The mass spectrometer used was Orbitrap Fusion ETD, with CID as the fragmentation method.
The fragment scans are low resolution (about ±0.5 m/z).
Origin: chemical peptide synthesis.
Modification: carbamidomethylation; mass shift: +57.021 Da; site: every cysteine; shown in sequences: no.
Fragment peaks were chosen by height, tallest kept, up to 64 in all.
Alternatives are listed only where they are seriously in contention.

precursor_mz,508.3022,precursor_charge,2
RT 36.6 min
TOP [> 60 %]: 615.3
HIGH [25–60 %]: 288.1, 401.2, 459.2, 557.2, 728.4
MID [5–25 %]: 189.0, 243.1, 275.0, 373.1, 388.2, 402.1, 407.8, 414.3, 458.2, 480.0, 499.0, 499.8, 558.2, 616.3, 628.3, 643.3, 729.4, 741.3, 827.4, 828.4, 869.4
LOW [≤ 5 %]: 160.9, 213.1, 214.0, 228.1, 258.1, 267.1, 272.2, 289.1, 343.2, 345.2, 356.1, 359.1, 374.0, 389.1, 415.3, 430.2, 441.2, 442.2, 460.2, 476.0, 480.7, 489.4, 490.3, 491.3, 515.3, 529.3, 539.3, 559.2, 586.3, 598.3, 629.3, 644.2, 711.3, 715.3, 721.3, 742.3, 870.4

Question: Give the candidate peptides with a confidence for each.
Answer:
1. GMVLGVAIQK (confidence 0.99)

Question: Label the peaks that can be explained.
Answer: y2 275.0 | y3 388.2 | y4 459.2 | y5 558.2 | y6 615.3 | y7 728.4 | y8 827.4 | y8++ 414.3 | b2 189.0 | b3 288.1 | b4 401.2 | b5 458.2 | b6 557.2 | b7 628.3 | b8 741.3 | b9 869.4 | y2-NH3 258.1 | y4-H2O 441.2 | y6-NH3 598.3 | y7-NH3 711.3 | b6-H2O 539.3 | a2 160.9 | a4 373.1 | a5 430.2 | prec-H2O++ 499.0 | y3 iso1 389.1 | b4 iso1 402.1 | y4 iso1 460.2 | y5 iso1 559.2 | y6 iso1 616.3 | b7 iso1 629.3 | y7 iso1 729.4 | b8 iso1 742.3 | y8 iso1 828.4 | b9 iso1 870.4

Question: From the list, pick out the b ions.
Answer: b2, b3, b4, b5, b6, b7, b8 and b9.

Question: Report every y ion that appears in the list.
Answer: y2, y3, y4, y5, y6, y7 and y8.

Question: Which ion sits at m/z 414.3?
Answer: For m/z 414.3, the assignment is y8++: the last 8 residues (VLGVAIQK), charge 2+.